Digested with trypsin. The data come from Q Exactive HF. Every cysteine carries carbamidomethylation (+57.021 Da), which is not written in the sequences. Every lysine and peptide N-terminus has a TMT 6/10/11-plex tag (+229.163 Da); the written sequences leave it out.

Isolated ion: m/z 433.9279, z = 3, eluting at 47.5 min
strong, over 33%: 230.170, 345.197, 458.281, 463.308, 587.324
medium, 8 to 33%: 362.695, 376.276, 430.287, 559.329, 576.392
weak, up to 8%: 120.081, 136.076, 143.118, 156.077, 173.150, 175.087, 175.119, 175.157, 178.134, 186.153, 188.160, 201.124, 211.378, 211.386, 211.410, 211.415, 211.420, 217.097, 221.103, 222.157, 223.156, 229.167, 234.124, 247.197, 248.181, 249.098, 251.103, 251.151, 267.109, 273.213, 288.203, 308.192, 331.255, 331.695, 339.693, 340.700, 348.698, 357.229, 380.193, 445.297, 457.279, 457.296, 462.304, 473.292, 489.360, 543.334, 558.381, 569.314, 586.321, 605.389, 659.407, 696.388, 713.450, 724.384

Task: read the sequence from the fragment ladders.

Precursor neutral mass is 1298.762 Da (m/z 433.9279, charge state 3+).

y series, C-terminal end first, starting from the mass of water plus a proton (19.018):
y1 376.276: +357.258 = K(+229.16)
y2 463.308: +87.032 = S
y3 576.392: +113.084 = L/I
y4 713.450: +137.058 = H
The gap from the last y ion to the whole peptide (MH+) is 586.32, which corresponds to an unresolved gap

Starting from a proton (1.007), the b series reads from the N-terminus:
b1 345.197: +344.190 = D with the terminal +229.16
b2 458.281: +113.084 = L/I
b3 587.324: +129.043 = E
b4 724.384: +137.060 = H
Delta (MH+ - H2O - last b): 557.37 = an unresolved gap

The spectrum is assigned to DLEHLSK, calculated mass 1298.760 Da. The ladders do not distinguish L from I.

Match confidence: 0.99
Fragment matches: 376.276 [y1 +K]; 463.308 [y2 +S]; 576.392 [y3 +L]; 713.450 [y4 +H]; 357.229 [y4^2+]; 345.197 [b1 +D]; 458.281 [b2 +L]; 587.324 [b3 +E]; 724.384 [b4 +H]; 362.695 [b4^2+]; 445.297 [y2-H2O]; 223.156 [y2-H2O^2+]; 558.381 [y3-H2O]; 569.314 [b3-H2O]; 430.287 [a2]; 559.329 [a3]; 696.388 [a4]; 201.124 [LS internal]; 249.098 [EH-H2O internal]; 251.151 [HL internal]; 267.109 [EH internal]; 380.193 [LEH internal]; 230.170 [cleaved tag]